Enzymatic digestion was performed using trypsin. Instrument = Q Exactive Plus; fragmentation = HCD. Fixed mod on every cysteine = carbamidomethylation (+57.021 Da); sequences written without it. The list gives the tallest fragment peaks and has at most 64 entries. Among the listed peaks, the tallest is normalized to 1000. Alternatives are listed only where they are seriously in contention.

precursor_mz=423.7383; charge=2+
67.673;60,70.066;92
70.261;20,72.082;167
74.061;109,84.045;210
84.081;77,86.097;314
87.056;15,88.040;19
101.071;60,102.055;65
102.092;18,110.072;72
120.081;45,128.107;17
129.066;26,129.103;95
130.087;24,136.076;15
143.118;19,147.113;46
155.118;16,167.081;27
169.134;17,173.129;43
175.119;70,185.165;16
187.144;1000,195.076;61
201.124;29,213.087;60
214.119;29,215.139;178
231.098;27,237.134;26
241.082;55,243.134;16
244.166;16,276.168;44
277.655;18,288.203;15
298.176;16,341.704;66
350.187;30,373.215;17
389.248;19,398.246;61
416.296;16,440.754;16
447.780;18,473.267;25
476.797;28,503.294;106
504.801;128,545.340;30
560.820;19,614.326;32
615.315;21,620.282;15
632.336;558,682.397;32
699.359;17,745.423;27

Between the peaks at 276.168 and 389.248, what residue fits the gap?
The spacing comes out at 113.080. That corresponds to leucine or isoleucine (L/I), residue mass 113.084.

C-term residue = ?
Arginine (R).

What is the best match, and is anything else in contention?
TIENITR (very strong)

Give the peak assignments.
a1 74.06; Imm-E-H2O 84.05; Imm-L/I 86.10; Imm-N 87.06; Imm-E 102.06; y1 175.12; a2 187.14; b2 215.14; int. IE 243.13; y2 276.17; y6++ 373.22; y3 389.25; y4 503.29; y5-H2O 614.33; y5-NH3 615.32; y5 632.34; y6 745.42

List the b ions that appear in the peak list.
b2.

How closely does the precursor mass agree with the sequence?
Calculation gives m/z 423.7376, hence an error of +1.6 ppm.